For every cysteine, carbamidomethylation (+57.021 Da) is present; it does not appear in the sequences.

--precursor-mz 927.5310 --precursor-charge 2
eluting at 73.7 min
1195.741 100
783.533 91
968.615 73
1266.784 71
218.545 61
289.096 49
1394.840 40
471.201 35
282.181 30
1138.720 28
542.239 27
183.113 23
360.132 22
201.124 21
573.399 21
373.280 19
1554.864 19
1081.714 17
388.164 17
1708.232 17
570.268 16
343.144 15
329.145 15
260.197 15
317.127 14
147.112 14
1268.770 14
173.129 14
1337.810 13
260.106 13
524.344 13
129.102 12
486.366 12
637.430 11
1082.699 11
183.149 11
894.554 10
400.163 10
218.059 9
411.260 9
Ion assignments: 147.11 y1 +K; 260.20 y2 +L; 373.28 y3 +L; 486.37 y4 +L; 573.40 y5 +S; 783.53 y7 +PL; 968.62 y9 +GQ; 1138.72 y11 +GI; 1195.74 y12 +G; 1266.78 y13 +A; 1337.81 y14 +A; 1394.84 y15 +G; 1554.86 y16 +C; 201.12 b2 +VT; 129.10 y1-H2O; 894.55 y8-NH3; 183.11 b2-H2O; 282.18 b3-H2O; 570.27 b6-H2O; 173.13 a2; 218.06 int. CG; 260.11 int. VC; 289.10 int. CGA; 317.13 int. VCG; 360.13 int. CGAA; 388.16 int. VCGA; 411.26 int. PLSL; 524.34 int. PLSLL; 637.43 int. PLSLLL
Candidate: VTVCGAAGGIGQPLSLLLK
Confidence: firm
Formula: C82H144N22O24S
Mass error: +1.6 ppm
Explained intensity: 77%
Bonds covered: 14 of 18
Taxon: Drosophila melanogaster
Precursor neutral mass: 1853.047 Da

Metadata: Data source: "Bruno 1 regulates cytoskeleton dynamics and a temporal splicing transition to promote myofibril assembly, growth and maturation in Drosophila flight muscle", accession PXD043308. Source organism: Drosophila melanogaster. Recorded for this sample: material: flight muscle. The protein sample was treated with trypsin for digestion. Measured on Q Exactive HF (HCD).